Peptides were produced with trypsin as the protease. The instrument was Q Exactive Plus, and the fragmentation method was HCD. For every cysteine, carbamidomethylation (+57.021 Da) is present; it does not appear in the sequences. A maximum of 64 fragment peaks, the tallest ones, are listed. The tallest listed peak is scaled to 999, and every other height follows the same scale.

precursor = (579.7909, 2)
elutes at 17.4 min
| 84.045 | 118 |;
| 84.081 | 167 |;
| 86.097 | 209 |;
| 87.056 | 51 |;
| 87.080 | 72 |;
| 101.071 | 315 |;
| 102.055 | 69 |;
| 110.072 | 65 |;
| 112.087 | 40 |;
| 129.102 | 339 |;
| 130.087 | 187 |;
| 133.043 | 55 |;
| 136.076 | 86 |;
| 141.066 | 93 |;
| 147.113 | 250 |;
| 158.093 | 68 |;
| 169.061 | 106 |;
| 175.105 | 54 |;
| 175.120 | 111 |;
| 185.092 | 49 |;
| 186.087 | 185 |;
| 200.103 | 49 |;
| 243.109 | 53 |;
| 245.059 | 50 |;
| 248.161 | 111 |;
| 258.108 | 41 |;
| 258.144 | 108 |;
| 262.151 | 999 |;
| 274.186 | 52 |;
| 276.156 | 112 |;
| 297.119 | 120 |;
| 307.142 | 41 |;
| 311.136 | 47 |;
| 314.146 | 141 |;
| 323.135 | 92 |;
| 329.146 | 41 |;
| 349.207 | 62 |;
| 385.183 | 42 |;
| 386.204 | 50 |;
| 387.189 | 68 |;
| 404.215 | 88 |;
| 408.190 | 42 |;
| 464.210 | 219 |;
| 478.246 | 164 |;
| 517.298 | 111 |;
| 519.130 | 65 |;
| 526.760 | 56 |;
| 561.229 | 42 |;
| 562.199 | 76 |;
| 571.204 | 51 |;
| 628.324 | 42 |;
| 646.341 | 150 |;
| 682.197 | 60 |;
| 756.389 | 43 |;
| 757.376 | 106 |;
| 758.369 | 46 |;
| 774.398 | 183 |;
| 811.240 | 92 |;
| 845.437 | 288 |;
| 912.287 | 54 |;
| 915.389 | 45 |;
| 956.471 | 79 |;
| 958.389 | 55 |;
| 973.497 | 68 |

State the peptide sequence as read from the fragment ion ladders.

The precursor sits at m/z 579.7909 with charge 2+, so the neutral mass is 1157.567 Da.

For the y series, read from the C-terminus and start from water plus a proton (19.018):
y1 147.113: +128.095 = K
y2 276.156: +129.043 = E
y3 404.215: +128.059 = Q
y4 517.298: +113.083 = L/I
y5 646.341: +129.043 = E
y6 774.398: +128.057 = Q
y7 845.437: +71.039 = A
y8 973.497: +128.060 = Q
MH+ exceeds the last y ion by 185.08, corresponding to a gap that may be A + N, or G + Q (this step gives no order)

We read the b series from the N-terminus, starting from a proton (1.007):
b2 186.087: +185.080 = a gap that may be A + N, or G + Q (this step gives no order)
b3 314.146: +128.059 = Q
b4 385.183: +71.037 = A

So far the sequence reads (185.080 Da)QAQELQEK, with masses in place of the unread parts. L is written for L/I.

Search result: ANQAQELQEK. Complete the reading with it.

Gap 185.080 -> AN (185.080)
Total: 1157.568 Da calculated, 1157.567 Da from the precursor.

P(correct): 99%
Peak annotations:
147.113	y1
276.156	y2
404.215	y3
517.298	y4
646.341	y5
774.398	y6
845.437	y7
973.497	y8
186.087	b2
314.146	b3
385.183	b4
129.102	y1-H2O
130.087	y1-NH3
258.144	y2-H2O
386.204	y3-H2O
387.189	y3-NH3
628.324	y5-H2O
756.389	y6-H2O
757.376	y6-NH3
956.471	y8-NH3
478.246	y8-H2O^2
169.061	b2-NH3
297.119	b3-NH3
158.093	a2
200.103	QA internal
243.109	NQ internal
258.108	QE internal
311.136	AQE-H2O internal
329.146	AQE internal
84.045	imm(E-H2O)
84.081	imm(K-NH3)
86.097	imm(L/I)
87.056	imm(N)
101.071	imm(Q)
102.055	imm(E)